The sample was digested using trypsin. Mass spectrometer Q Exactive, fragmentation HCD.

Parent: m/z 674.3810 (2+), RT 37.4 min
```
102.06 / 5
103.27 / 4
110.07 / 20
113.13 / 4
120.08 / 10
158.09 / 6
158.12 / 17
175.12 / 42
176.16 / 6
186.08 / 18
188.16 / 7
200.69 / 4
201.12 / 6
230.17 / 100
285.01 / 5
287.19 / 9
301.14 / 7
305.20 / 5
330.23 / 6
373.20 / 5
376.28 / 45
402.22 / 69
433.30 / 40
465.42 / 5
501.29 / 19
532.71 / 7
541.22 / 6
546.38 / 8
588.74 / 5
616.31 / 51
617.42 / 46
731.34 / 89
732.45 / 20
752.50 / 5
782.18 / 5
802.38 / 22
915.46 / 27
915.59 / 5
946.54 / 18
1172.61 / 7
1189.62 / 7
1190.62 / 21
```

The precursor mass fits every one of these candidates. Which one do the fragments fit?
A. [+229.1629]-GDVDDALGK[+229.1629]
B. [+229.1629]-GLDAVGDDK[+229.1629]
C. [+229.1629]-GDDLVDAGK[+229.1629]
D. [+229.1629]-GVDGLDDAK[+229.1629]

A fits best. Looking at matched b and y ions, we get 13 for A, 2 for B, 6 for C and 3 for D.

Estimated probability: 0.99
Fragment annotation: 376.28 (y1), 433.30 (y2), 546.38 (y3), 617.42 (y4), 732.45 (y5), 946.54 (y7), 287.19 (b1), 402.22 (b2), 501.29 (b3), 616.31 (b4), 731.34 (b5), 802.38 (b6), 915.46 (b7), 230.17 (tag ion)